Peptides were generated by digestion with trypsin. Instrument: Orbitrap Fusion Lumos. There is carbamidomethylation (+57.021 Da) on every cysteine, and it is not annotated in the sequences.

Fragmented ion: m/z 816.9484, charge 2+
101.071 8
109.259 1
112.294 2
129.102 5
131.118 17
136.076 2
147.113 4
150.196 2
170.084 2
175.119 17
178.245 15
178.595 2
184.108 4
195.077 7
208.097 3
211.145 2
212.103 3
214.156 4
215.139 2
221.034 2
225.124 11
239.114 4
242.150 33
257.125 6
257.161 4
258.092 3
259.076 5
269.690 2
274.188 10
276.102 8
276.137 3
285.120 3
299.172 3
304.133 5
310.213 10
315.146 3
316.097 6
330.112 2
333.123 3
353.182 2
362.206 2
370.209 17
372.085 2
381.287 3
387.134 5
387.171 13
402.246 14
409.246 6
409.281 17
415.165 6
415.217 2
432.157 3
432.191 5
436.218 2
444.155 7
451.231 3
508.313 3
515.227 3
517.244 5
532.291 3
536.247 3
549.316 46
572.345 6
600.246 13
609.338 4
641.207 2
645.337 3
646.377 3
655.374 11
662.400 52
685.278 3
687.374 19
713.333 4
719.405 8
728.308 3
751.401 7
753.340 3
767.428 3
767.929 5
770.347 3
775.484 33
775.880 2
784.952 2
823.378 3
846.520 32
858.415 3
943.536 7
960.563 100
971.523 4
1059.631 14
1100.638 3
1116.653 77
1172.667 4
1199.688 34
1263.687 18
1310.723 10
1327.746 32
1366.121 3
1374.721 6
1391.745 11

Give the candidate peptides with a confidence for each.
LQQM[+15.9949]GVNAIIFQVR
Match confidence: 99%
Close rivals: none found

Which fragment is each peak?
| m/z | ion |
|---|---|
| 101.07 | imm Q |
| 175.12 | y1 |
| 214.16 | a2 |
| 225.12 | b2-NH3 |
| 242.15 | b2 |
| 257.13 | internal-QQ |
| 257.16 | y2-NH3 |
| 274.19 | y2 |
| 276.10 | internal-QM[+15.9949] |
| 276.14 | internal-FQ |
| 299.17 | internal-NAI |
| 304.13 | internal-M[+15.9949]GV |
| 333.12 | internal-QM[+15.9949]G |
| 353.18 | b3-NH3 |
| 370.21 | b3 |
| 402.25 | y3 |
| 432.19 | internal-QM[+15.9949]GV |
| 517.24 | b4 |
| 532.29 | y4-NH3 |
| 549.32 | y4 |
| 609.34 | b6-CH4SO |
| 662.40 | y5 |
| 770.35 | b7-NH3 |
| 775.48 | y6 |
| 784.95 | parent-CH4SO 2+ |
| 846.52 | y7 |
| 858.42 | b8 |
| 943.54 | y8-NH3 |
| 960.56 | y8 |
| 1059.63 | y9 |
| 1116.65 | y10 |
| 1199.69 | y11-CH4SO |
| 1263.69 | y11 |
| 1327.75 | y12-CH4SO |
| 1374.72 | y12-NH3 |
| 1391.75 | y12 |

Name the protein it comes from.
Uncharacterized protein (CTM46_05845, A0A2D3LK99), residues 66 to 79 (shared; other genes: 12).

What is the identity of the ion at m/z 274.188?
At m/z 274.188 the ion is y2, which denotes the last 2 residues (VR), charge 1+.